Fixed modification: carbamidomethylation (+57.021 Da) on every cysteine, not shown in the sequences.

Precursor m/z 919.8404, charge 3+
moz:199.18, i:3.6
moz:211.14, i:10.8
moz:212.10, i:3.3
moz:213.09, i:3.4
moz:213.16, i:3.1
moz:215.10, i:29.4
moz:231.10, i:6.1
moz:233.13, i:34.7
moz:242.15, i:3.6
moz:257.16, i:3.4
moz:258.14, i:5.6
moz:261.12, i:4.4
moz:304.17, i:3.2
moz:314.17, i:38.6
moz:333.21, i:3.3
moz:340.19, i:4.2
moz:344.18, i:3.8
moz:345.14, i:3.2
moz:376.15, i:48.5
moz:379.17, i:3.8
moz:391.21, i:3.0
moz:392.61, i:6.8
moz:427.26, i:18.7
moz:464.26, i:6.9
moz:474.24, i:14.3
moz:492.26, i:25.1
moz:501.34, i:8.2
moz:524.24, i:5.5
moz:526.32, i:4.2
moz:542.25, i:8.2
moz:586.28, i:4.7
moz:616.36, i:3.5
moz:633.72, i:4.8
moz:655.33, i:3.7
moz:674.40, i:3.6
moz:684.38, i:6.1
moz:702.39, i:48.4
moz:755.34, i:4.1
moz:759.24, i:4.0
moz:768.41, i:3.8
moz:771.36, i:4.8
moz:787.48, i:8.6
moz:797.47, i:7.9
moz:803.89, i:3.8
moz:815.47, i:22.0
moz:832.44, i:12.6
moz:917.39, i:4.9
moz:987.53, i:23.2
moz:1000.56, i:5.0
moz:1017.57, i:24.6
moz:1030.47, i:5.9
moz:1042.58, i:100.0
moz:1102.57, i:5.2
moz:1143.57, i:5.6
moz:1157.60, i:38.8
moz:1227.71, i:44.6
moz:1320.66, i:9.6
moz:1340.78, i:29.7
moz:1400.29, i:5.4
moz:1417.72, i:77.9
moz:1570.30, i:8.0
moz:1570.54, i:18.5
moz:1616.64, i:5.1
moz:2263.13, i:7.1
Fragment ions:
1042.58	y9
1417.72	y12
376.15	internal-PYD
1227.71	b12
1157.60	y10
314.17	b3
233.13	internal-PY-CO
1340.78	b13
215.10	b2
492.26	internal-PGHSL
1017.57	b10
427.26	b4
832.44	y7
211.14	internal-LP
1320.66	y11
542.25	internal-PLESD
501.34	y4
464.26	y8-H2O^2
258.14	y2-NH3
586.28	internal-PYDPL
261.12	internal-PY
340.19	internal-PLE
526.32	b5
379.17	internal-PGHS
655.33	internal-PLESDL
242.15	internal-LQ
616.36	y5
257.16	y2-H2O
213.09	internal-DP
213.16	internal-VL
391.21	internal-VPGH
Shortlist:
#1 DVVLVPGHSLPLIPYDPLESDLLQK: 99%
Elemental formula: C128H205N29O38
Error: -0.2 ppm
Share of listed intensity explained: 70%
Bond coverage: 13 of 24
Neutral mass: 2756.499 Da

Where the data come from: The sample was sourced from Schistosoma mansoni. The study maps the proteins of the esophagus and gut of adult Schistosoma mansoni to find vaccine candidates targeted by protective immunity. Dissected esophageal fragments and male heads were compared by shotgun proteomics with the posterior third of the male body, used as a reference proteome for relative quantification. Sample details: material: esophageal fragment; time: adult, 45 days after mouse infection. The digest was prepared with trypsin.